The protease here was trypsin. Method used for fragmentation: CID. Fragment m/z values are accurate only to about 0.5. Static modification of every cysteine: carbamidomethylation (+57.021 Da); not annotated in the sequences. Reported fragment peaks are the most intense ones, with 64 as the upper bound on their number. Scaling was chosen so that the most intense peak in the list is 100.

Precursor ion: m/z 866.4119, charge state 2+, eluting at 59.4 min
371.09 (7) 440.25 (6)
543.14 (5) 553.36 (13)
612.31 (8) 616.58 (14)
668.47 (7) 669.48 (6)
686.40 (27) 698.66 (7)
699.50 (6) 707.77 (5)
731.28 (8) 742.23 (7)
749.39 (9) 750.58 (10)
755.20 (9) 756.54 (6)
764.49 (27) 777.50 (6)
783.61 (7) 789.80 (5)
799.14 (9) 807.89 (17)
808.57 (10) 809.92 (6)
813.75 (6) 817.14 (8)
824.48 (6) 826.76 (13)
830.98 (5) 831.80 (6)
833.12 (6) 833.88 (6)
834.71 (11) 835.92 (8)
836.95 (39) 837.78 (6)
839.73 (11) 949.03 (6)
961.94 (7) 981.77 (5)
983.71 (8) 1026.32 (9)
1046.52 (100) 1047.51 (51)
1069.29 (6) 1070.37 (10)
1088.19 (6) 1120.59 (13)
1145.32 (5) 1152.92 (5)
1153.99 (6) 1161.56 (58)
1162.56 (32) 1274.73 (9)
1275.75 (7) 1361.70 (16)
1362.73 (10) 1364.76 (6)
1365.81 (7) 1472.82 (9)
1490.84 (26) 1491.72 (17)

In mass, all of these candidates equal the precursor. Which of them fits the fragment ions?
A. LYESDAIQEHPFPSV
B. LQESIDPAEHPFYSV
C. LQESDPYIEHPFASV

B, LQESIDPAEHPFYSV. Looking at matched b and y ions, we get 3 for A, 17 for B and 8 for C.

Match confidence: 0.99
Peaks accounted for:
ion	m/z
y5	612.31
y6	749.39
y9	1046.52
y10	1161.56
y11	1274.73
y12	1361.70
y13	1490.84
y14++	809.92
b6	686.40
b10	1120.59
b12	1364.76
b13++	764.49
b14++	807.89
y13-H2O	1472.82
b4-H2O	440.25
b5-H2O	553.36
b6-H2O	668.47
y9 isotope	1047.51
y10 isotope	1162.56
y11 isotope	1275.75
y12 isotope	1362.73
y13 isotope	1491.72